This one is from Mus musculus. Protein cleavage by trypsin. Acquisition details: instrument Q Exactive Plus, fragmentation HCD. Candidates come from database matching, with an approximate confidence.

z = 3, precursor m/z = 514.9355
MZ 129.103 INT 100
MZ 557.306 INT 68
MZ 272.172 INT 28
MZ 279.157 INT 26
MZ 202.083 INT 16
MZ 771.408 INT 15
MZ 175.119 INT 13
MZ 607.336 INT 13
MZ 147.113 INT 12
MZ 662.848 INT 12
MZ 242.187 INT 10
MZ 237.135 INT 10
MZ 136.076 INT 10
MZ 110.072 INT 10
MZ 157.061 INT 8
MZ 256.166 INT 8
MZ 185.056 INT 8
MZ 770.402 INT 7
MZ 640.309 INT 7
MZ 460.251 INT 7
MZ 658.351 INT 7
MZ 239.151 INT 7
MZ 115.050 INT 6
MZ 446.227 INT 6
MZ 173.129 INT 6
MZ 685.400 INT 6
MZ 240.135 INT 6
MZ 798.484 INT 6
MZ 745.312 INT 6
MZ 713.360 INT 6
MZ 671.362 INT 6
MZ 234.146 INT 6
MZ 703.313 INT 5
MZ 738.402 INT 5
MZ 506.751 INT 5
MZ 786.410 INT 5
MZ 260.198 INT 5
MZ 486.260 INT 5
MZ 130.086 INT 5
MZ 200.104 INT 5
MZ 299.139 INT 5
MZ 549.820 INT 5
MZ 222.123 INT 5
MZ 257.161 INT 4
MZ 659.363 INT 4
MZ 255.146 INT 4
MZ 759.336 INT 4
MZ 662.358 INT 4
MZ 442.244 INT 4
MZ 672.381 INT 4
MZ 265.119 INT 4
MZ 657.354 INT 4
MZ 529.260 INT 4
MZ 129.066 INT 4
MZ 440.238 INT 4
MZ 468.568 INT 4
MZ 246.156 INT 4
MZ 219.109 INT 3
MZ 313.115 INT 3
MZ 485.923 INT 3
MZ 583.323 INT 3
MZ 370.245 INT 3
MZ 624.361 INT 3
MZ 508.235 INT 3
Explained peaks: y1 at 175.119, y2 at 272.172, y4 at 460.251, y5 at 557.306, y5 2+ at 279.157, y6 at 685.400, y7 at 798.484, y10 2+ at 549.820, y11 2+ at 607.336, y12 2+ at 671.362, y13 3+ at 485.923, b2 at 202.083, b7 at 745.312, y2-NH3 at 255.146, y4-H2O at 442.244, y12-H2O 2+ at 662.358, y12-NH3 2+ at 662.848, b2-NH3 at 185.056, b3-NH3 at 313.115, y13 3+ iso1 at 486.260
Sequence: SNQN[+0.9840]GKDLKPSTPR 98%
Modifications: deamidation on N4
Monoisotopic mass: 1541.7798 Da
Precursor mass error: +3.2 ppm
Matched intensity: 41%
Protein: Nucleophosmin (Npm1, Q61937)
Neutral mass: 1541.785 Da